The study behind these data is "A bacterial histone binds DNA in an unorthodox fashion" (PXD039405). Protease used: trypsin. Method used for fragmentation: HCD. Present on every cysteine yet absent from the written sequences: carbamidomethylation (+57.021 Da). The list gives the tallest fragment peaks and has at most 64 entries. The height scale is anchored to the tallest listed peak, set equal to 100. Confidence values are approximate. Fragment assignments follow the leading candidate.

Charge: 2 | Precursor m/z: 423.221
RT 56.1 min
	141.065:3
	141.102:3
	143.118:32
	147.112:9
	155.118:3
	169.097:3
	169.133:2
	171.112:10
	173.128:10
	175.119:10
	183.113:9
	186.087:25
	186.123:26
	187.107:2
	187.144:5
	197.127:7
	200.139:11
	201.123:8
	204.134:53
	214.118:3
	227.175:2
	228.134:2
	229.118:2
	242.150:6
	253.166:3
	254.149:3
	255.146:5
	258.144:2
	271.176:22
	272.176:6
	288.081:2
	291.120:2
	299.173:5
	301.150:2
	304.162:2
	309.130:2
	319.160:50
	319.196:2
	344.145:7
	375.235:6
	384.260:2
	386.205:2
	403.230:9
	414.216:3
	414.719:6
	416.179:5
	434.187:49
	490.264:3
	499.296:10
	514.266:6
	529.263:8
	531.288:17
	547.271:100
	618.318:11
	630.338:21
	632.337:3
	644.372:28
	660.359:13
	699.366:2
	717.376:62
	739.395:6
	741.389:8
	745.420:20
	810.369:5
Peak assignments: y5+ 547.271; y7+ 717.376; y2+ 204.134; y3+ 319.160; y4+ 434.187; internal-GL-CO 143.118; y2-H2O+ 186.123; b3+ 186.087; a4+ 271.176; y6+ 660.359; internal-GL 171.112; y1+ 147.112; internal-LD-CO 201.123; y5-H2O+ 529.263; internal-LDD 344.145; internal-AGL 242.150; y4-H2O+ 416.179; b4+ 299.173; p-H2O++ 414.216; internal-LD 229.118; y3-H2O+ 301.150; y2-NH3+ 187.107; y7-H2O+ 699.366; internal-LL 227.175; internal-DDG 288.081
Best match: GAGLLDDGK
Confidence in the match: near certain
Elemental formula: C35H60N10O14 | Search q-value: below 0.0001 | From protein: Probable transcriptional regulatory protein Bd1964 (Bd1964, P62033) | Taxon: Bdellovibrio bacteriovorus